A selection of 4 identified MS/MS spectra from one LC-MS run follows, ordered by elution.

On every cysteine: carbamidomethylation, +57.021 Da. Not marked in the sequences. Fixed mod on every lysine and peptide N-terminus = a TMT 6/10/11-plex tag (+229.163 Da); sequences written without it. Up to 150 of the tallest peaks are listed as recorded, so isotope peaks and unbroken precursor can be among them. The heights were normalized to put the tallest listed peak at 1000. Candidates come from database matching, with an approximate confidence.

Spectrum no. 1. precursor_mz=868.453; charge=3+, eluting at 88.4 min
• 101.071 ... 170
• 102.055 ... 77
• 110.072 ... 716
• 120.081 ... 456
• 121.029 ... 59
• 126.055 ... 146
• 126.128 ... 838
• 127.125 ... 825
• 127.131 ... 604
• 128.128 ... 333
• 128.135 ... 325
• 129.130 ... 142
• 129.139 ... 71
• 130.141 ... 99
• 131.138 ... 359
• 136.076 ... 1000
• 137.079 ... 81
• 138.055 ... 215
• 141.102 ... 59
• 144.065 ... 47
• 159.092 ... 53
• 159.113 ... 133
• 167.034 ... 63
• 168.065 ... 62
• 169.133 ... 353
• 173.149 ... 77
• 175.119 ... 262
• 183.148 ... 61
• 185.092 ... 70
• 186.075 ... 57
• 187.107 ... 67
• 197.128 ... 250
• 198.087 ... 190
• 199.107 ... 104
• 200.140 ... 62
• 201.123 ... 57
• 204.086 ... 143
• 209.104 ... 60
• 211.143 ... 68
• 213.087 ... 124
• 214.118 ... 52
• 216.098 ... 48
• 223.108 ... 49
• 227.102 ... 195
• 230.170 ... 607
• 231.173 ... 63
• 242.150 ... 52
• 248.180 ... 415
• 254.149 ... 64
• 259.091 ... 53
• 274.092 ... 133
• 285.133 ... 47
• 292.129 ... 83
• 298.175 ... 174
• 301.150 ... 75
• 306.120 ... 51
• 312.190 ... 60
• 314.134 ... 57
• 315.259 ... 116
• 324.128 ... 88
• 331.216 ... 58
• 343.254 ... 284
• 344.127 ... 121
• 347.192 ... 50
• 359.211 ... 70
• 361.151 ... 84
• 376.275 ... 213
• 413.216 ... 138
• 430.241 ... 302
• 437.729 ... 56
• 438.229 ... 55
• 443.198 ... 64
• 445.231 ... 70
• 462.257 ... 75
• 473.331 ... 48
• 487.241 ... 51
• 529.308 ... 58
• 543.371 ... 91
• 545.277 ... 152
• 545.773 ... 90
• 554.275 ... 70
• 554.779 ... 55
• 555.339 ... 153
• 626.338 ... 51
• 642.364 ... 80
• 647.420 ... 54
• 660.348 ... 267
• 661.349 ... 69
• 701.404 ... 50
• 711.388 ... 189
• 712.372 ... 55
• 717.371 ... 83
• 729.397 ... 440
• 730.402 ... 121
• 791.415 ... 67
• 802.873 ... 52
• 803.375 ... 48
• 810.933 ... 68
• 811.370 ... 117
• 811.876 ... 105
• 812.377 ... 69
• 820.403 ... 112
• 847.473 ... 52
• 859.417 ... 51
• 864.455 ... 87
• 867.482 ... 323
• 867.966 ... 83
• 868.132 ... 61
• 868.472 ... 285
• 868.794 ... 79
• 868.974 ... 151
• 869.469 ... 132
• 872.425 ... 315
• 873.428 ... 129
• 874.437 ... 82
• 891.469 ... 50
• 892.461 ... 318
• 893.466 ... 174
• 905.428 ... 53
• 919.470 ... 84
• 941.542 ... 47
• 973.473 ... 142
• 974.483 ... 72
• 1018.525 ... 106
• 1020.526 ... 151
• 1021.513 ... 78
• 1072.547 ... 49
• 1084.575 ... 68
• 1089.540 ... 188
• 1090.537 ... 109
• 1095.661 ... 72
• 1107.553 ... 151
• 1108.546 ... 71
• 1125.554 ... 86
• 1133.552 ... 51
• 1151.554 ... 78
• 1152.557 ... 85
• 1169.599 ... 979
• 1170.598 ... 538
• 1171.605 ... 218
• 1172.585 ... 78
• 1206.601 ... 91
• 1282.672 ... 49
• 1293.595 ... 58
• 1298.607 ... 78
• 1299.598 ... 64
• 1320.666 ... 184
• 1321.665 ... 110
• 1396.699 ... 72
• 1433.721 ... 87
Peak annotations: 175.119 = y1 +R, 430.241 = y4 +PSA, 529.308 = y5 +V, 660.348 = y6 +M, 872.425 = y8 +PD, 973.473 = y9 +T, 487.241 = y9^2, 1072.547 = y10 +V, 1169.599 = y11 +P, 1282.672 = y12 +I, 343.254 = b1 +L, 555.339 = b3 +PD, 642.364 = b4 +S, 729.397 = b5 +S, 892.461 = b6 +Y, 1020.526 = b7 +Q, 1107.553 = b8 +S, 1320.666 = b10 +VN, 413.216 = y4-NH3, 1152.557 = y11-NH3, 711.388 = b5-H2O, 1089.540 = b8-H2O, 315.259 = a1, 701.404 = a5, 159.113 = internal SV-CO, 169.133 = internal PV-CO, 183.148 = internal IP-CO, 185.092 = internal PS, 187.107 = internal SV, 197.128 = internal PV, 198.087 = internal QS-H2O, 199.107 = internal TP, 201.123 = internal VT, 211.143 = internal IP, 213.087 = internal PD, 214.118 = internal VN, 216.098 = internal QS, 292.129 = internal YQ, 298.175 = internal PVT, 301.150 = internal SVN, 314.134 = internal TPD, 344.127 = internal PDM, 443.198 = internal PDMV, 101.071 = immonium Q, 136.076 = immonium Y, 230.170 = whole tag, 126.128 = tag reporter, 127.125 = tag reporter, 127.131 = tag reporter, 128.128 = tag reporter, 128.135 = tag reporter, 129.130 = tag reporter, 129.139 = tag reporter, 130.141 = tag reporter, 131.138 = tag reporter, 137.079 = immonium Y 13C, 231.173 = whole tag 13C, 661.349 = y6 13C, 730.402 = b5 13C, 873.428 = y8 13C, 874.437 = y8 13C2, 893.466 = b6 13C, 974.483 = y9 13C, 1090.537 = b8-H2O 13C, 1170.598 = y11 13C, 1171.605 = y11 13C2, 1321.665 = b10 13C
Best hit: LPDSSYQSVNIPVTPDMVPSAR selected as M+1
Probability: 0.99
Molecular formula: C111[13C]4H185N28[15N]O37S
Observed mass: 2602.337 Da (M+1 peak)

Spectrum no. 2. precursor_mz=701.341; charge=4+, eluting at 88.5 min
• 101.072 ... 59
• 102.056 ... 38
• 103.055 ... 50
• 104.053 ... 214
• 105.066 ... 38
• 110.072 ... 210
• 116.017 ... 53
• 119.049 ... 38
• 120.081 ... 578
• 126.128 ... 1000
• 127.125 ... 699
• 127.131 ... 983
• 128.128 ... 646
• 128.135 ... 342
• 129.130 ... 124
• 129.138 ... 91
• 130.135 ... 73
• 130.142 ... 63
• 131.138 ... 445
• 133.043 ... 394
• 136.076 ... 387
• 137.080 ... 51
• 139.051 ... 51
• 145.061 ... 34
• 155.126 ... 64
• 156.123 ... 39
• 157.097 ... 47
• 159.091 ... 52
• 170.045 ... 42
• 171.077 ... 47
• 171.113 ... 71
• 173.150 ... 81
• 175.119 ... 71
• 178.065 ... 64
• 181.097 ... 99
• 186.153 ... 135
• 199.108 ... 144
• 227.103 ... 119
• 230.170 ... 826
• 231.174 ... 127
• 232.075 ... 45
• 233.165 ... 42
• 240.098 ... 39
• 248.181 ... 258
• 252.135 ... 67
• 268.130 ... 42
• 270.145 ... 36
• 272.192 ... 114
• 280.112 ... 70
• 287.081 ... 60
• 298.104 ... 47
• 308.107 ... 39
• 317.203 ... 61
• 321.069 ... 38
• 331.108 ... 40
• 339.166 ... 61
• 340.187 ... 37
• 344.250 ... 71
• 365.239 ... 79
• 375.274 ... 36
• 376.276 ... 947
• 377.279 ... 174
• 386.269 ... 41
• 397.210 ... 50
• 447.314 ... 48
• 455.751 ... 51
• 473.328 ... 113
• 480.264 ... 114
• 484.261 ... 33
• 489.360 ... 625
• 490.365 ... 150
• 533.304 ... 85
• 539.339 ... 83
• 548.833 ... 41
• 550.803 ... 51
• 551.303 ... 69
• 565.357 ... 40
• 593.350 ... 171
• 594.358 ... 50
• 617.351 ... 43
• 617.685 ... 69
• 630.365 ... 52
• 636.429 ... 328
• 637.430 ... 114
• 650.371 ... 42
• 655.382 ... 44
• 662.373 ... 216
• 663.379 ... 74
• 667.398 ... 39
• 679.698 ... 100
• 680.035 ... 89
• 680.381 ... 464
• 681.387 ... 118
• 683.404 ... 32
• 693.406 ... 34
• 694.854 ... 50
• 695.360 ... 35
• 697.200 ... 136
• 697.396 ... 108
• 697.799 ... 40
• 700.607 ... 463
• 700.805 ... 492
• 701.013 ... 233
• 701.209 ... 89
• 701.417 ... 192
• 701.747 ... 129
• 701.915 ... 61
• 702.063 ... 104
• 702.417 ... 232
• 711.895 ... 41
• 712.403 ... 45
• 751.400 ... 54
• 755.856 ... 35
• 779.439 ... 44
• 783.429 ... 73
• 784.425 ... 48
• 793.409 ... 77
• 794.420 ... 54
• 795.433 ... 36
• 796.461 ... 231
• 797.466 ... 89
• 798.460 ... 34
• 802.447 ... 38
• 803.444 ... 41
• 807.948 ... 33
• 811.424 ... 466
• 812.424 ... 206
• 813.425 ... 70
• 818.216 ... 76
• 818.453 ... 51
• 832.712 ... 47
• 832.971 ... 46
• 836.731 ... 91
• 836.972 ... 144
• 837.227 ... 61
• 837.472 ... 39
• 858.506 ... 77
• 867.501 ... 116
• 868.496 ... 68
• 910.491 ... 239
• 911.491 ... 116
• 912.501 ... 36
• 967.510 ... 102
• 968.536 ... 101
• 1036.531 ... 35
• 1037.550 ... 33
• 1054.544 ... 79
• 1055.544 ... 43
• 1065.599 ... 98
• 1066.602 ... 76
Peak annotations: 376.276 = y1 +K, 489.360 = y2 +L, 636.429 = y3 +F, 796.461 = y4 +C, 867.501 = y5 +A, 968.536 = y6 +T, 1065.599 = y7 +P, 533.304 = y7^2, 317.203 = b1 +S, 480.264 = b2 +Y, 593.350 = b3 +L, 680.381 = b4 +S, 811.424 = b5 +M, 910.491 = b6 +V, 967.510 = b7 +G, 1054.544 = b8 +S, 779.439 = y4-NH3, 662.373 = b4-H2O, 793.409 = b5-H2O, 1036.531 = b8-H2O, 565.357 = a3, 783.429 = a5, 145.061 = internal GS, 157.097 = internal VG, 171.113 = internal PT-CO, 181.097 = internal PT-H2O, 199.108 = internal PT, 232.075 = internal AC, 252.135 = internal PTA-H2O, 270.145 = internal PTA, 280.112 = internal CF-CO, 308.107 = internal CF, 321.069 = internal CC, 104.053 = immonium M, 120.081 = immonium F, 133.043 = immonium C(cam), 136.076 = immonium Y, 230.170 = whole tag, 126.128 = tag reporter, 127.125 = tag reporter, 127.131 = tag reporter, 128.128 = tag reporter, 128.135 = tag reporter, 129.130 = tag reporter, 129.138 = tag reporter, 130.135 = tag reporter, 130.142 = tag reporter, 131.138 = tag reporter, 137.080 = immonium Y 13C, 231.174 = whole tag 13C, 377.279 = y1 13C, 490.365 = y2 13C, 594.358 = b3 13C, 637.430 = y3 13C, 663.379 = b4-H2O 13C, 681.387 = b4 13C, 784.425 = a5 13C, 794.420 = b5-H2O 13C, 797.466 = y4 13C, 812.424 = b5 13C, 813.425 = b5 13C2, 868.496 = y5 13C, 911.491 = b6 13C, 912.501 = b6 13C2, 1055.544 = b8 13C, 1066.602 = y7 13C
Best hit: SYLSMVGSCCTSSSPTACFLK selected as M+1
Probability: 0.99
Molecular formula: C113[13C]8H195N27[15N]2O38S4
Protein match: Vitamin D-binding protein (GC, A0A8P0TJY2)
Observed mass: 2801.335 Da (M+1 peak)

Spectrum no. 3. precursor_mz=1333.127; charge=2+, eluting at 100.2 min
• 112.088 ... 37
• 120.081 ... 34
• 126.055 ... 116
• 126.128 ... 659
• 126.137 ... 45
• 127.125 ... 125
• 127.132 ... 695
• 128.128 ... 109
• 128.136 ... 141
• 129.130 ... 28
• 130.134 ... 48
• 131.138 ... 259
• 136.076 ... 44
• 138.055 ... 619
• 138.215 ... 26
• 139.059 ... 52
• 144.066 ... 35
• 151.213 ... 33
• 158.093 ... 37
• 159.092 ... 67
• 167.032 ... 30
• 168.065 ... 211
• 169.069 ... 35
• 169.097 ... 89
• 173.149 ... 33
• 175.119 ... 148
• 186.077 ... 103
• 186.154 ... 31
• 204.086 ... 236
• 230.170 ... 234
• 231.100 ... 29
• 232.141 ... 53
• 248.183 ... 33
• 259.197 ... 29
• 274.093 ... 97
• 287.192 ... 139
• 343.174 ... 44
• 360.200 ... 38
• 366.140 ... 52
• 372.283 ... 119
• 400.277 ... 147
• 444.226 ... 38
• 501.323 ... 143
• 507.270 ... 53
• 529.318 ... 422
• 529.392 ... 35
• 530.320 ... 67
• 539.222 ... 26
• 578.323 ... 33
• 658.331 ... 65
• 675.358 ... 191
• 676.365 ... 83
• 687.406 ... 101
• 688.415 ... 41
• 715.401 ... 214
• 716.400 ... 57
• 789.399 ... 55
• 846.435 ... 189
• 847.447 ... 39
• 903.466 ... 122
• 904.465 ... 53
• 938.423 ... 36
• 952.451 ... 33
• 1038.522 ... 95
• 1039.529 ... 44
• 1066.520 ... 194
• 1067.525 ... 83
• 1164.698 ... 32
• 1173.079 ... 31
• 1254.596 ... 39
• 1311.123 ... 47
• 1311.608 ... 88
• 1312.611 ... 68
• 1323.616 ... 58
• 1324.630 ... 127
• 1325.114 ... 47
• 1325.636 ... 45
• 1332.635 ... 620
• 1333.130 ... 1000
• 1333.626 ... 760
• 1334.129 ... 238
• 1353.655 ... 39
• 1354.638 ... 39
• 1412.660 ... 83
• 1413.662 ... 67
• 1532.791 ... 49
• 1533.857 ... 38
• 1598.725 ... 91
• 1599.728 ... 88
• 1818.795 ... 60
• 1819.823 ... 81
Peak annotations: 175.119 = y1 +R, 232.141 = y2 +G, 360.200 = y3 +Q, 507.270 = y4 +F, 675.358 = y6 +PA, 789.399 = y7 +N, 952.451 = y8 +Y, 1254.596 = y11 +STN, 1311.608 = y12 +G, 1412.660 = y13 +T, 1818.795 = y16 +GYW, 287.192 = b1 +G, 400.277 = b2 +L, 529.318 = b3 +E, 715.401 = b4 +W, 846.435 = b5 +M, 903.466 = b6 +G, 1066.520 = b7 +Y, 1353.655 = b9 +WT, 1598.725 = b12 +GST, 158.093 = y1-NH3, 343.174 = y3-NH3, 658.331 = y6-NH3, 259.197 = a1, 372.283 = a2, 501.323 = a3, 687.406 = a4, 1038.522 = a7, 1323.616 = precursor-H2O^2, 1332.635 = precursor^2, 169.097 = internal PA, 444.226 = internal PAFQ, 112.088 = immonium R-NH3, 120.081 = immonium F, 136.076 = immonium Y, 159.092 = immonium W, 230.170 = whole tag, 126.128 = tag reporter, 126.137 = tag reporter, 127.125 = tag reporter, 127.132 = tag reporter, 128.128 = tag reporter, 128.136 = tag reporter, 129.130 = tag reporter, 130.134 = tag reporter, 131.138 = tag reporter, 530.320 = b3 13C, 676.365 = y6 13C, 688.415 = a4 13C, 716.400 = b4 13C, 904.465 = b6 13C, 1039.529 = a7 13C, 1067.525 = b7 13C, 1312.611 = y12 13C, 1333.130 = precursor^2 13C, 1333.626 = precursor^2 13C2, 1334.129 = precursor^2 13C3, 1413.662 = y13 13C, 1599.728 = b12 13C
Best hit: GLEWMGYWTGSTNYNPAFQGR selected as M+1
Probability: 0.99
Molecular formula: C119[13C]4H171N30[15N]O34S
Observed mass: 2664.239 Da (M+1 peak)

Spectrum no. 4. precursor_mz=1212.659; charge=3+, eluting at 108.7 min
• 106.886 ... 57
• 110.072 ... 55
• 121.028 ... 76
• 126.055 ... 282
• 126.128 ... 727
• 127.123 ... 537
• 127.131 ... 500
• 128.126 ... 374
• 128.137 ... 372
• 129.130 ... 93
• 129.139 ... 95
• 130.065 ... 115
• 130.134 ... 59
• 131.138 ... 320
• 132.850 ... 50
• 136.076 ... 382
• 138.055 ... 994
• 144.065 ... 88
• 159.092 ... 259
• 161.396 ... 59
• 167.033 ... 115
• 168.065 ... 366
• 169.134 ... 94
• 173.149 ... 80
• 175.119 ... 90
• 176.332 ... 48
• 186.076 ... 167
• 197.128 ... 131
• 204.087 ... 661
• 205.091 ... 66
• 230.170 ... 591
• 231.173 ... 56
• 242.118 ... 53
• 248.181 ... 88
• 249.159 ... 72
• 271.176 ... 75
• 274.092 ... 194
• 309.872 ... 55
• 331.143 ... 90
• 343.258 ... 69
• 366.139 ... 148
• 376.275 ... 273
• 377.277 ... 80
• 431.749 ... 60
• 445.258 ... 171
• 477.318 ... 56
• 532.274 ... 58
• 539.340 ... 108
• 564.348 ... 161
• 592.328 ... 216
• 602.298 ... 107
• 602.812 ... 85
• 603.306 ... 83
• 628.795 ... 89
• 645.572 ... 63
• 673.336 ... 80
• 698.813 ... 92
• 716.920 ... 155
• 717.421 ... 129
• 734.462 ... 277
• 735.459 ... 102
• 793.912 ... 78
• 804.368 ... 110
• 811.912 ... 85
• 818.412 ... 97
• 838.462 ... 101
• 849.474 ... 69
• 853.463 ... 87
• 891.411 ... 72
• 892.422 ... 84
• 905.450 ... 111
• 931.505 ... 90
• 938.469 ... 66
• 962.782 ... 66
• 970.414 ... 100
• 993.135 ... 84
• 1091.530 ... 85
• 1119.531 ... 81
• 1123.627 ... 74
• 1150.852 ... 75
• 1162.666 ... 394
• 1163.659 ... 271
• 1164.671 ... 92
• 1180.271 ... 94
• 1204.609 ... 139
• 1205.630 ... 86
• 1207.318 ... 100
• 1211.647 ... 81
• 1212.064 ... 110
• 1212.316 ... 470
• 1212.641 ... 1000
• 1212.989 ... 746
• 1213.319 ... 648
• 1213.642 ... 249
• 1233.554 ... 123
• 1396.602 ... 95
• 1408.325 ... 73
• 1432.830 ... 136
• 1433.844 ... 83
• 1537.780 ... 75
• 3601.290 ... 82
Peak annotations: 376.275 = y1 +K, 477.318 = y2 +T, 564.348 = y3 +S, 734.462 = y5 +GI, 849.474 = y6 +N[Deamidated], 1432.830 = y9 +PEK, 716.920 = y9^2, 838.462 = y11^2 +NE, 445.258 = b2 +SQ, 592.328 = b3 +F, 818.412 = b5 +PE, 905.450 = b6 +S, 1091.530 = b7 +W, 1204.609 = b8 +L, 1212.316 = precursor^3, 159.092 = immonium W, 230.170 = whole tag, 126.128 = tag reporter, 127.123 = tag reporter, 127.131 = tag reporter, 128.126 = tag reporter, 128.137 = tag reporter, 129.130 = tag reporter, 129.139 = tag reporter, 130.134 = tag reporter, 131.138 = tag reporter, 231.173 = whole tag 13C, 377.277 = y1 13C, 717.421 = y9^2 13C, 735.459 = y5 13C, 1212.641 = precursor^3 13C, 1433.844 = y9 13C
Best hit: SQFPESWLWTIEILNEPEKN[Deamidated]GISTK selected as M+1
Probability: 0.90
Molecular formula: C159[13C]12H263N34[15N]3O49
Protein match: Complement C3 (C3, A0A8C0NYP3)
Observed mass: 3634.955 Da (M+1 peak)

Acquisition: This one is from Canis lupus familiaris. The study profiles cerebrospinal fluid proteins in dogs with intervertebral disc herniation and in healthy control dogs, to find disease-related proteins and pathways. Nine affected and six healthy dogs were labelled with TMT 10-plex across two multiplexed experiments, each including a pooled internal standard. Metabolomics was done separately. CSF proteins (35 µg) reduced, alkylated, acetone-precipitated, trypsin-digested, TMT 10-plex labelled with pooled internal standard (131); nano-LC on 50 cm PepMap C18, 120 min gradient, Q Exactive Plus positive DDA Top8. Conditions of this sample: material: cerebrospinal fluid; multiplexed groups: intervertebral disc herniation and healthy control, with pooled internal standard. Cleavage enzyme: trypsin. These spectra were measured on Q Exactive Plus.